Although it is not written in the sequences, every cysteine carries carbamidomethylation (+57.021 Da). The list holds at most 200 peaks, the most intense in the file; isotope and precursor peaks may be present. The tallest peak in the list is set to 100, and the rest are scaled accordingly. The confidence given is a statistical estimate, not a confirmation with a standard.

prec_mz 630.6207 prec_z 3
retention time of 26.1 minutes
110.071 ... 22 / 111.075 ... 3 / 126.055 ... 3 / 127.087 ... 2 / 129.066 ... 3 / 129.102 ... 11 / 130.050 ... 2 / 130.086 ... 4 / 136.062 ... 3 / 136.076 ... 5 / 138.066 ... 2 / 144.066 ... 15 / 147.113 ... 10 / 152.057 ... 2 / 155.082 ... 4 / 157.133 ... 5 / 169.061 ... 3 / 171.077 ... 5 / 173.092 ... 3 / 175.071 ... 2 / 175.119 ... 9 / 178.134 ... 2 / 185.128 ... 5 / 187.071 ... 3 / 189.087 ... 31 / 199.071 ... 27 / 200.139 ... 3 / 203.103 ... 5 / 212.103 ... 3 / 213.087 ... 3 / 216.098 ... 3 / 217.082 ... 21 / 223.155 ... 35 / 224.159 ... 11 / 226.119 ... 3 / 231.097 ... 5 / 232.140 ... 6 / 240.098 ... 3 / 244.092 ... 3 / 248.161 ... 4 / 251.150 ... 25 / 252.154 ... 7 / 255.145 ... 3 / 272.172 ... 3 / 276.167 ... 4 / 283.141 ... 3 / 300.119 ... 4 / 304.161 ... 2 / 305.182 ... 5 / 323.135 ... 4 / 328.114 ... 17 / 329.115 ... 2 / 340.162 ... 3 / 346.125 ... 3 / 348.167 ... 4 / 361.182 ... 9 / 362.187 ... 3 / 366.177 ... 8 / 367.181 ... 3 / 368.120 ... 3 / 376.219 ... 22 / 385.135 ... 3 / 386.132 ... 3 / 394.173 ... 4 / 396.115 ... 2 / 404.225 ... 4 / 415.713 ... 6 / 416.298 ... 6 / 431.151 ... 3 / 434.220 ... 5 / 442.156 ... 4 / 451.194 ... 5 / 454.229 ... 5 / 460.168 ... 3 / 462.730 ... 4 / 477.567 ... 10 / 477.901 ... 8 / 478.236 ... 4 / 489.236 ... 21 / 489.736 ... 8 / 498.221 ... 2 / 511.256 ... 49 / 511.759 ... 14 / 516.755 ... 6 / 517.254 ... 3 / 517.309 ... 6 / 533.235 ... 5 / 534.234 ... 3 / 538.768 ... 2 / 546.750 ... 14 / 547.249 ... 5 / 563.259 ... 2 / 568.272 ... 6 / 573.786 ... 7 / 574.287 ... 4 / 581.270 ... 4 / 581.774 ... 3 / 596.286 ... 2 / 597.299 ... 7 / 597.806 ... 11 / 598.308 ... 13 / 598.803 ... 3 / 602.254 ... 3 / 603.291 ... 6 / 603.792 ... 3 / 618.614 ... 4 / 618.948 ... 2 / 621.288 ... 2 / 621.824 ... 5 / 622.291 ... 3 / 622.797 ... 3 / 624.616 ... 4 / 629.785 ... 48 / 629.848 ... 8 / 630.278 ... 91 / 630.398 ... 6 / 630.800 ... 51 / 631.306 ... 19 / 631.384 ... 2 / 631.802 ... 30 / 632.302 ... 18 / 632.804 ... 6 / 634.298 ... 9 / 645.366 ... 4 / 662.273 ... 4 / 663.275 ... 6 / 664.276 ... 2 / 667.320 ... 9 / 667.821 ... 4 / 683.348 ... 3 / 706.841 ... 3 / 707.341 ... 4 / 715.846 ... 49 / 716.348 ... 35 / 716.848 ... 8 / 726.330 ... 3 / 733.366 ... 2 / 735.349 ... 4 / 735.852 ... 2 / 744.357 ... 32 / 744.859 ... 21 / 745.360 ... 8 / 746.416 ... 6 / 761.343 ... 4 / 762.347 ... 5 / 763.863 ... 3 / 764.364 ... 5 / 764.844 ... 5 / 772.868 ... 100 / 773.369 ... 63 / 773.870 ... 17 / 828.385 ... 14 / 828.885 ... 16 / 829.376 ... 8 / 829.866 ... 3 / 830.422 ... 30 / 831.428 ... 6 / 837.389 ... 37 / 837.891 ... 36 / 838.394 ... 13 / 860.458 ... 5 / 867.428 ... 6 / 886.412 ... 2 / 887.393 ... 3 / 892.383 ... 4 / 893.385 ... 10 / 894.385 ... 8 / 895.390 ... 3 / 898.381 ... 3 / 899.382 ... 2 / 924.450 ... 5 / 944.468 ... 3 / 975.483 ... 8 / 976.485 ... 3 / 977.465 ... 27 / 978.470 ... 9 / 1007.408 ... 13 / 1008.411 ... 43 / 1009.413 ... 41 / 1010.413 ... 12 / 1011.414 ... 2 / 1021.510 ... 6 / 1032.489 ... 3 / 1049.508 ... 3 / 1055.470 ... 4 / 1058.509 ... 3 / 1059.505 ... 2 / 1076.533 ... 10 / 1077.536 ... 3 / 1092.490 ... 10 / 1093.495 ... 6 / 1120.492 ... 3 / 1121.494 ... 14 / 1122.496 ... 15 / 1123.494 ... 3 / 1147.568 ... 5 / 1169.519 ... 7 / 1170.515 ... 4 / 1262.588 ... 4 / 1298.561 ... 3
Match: DTEGGPAGLDSRNEDAGTK - 99%
Error: +0.2 ppm
Explained intensity: 42%
Backbone bonds with an ion: 13 of 18
Measured neutral mass: 1888.840 Da
Peaks accounted for:
147.113 → y1
248.161 → y2
305.182 → y3
376.219 → y4
977.465 → y9
489.236 → y9++
1092.490 → y10
546.750 → y10++
603.291 → y11++
1262.588 → y12
667.320 → y13++
715.846 → y14++
744.357 → y15++
772.868 → y16++
837.389 → y17++
217.082 → b2
346.125 → b3
460.168 → b5
129.102 → y1-H2O
130.086 → y1-NH3
622.797 → y12-H2O++
706.841 → y14-H2O++
735.349 → y15-H2O++
763.863 → y16-H2O++
828.385 → y17-H2O++
199.071 → b2-H2O
328.114 → b3-H2O
385.135 → b4-H2O
442.156 → b5-H2O
189.087 → a2
624.616 → prec-H2O+++
127.087 → internal-GP-CO
129.066 → internal-AG
155.082 → internal-GP
169.061 → internal-EG-H2O
187.071 → internal-EG
203.103 → internal-TE-CO
212.103 → internal-GGP
213.087 → internal-TE-H2O
216.098 → internal-NE-CO
226.119 → internal-GPA
231.097 → internal-TE
244.092 → internal-NE
283.141 → internal-GGPA
454.229 → internal-PAGLD
329.115 → b3-H2O M+1
489.736 → y9++ M+1
547.249 → y10++ M+1
603.792 → y11++ M+1
667.821 → y13++ M+1
707.341 → y14-H2O++ M+1
716.348 → y14++ M+1
716.848 → y14++ M+2
735.852 → y15-H2O++ M+1
744.859 → y15++ M+1
745.360 → y15++ M+2
764.364 → y16-H2O++ M+1
773.369 → y16++ M+1
773.870 → y16++ M+2
828.885 → y17-H2O++ M+1
837.891 → y17++ M+1
838.394 → y17++ M+2
978.470 → y9 M+1
1093.495 → y10 M+1
Probably mixed in: HIDMVEGDEGR (2+, m/z 629.28): y1 175.119, y2 232.140, b2 251.150, y3 361.182, b3 366.177, b5 596.286, y6 662.273, y7 761.343, y8 892.383, y9 1007.408, y10 1120.492

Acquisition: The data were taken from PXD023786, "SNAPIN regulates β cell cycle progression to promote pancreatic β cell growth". Origin (species): Mus musculus. The sample: strain: Min6; material: pancreatic beta cell line cells; treatment: anti-Flag pull-down; extract: Flag immunoprecipitation eluate. Proteolysis: trypsin. The mass spectrometer used was Orbitrap Fusion Lumos, with HCD as the fragmentation method.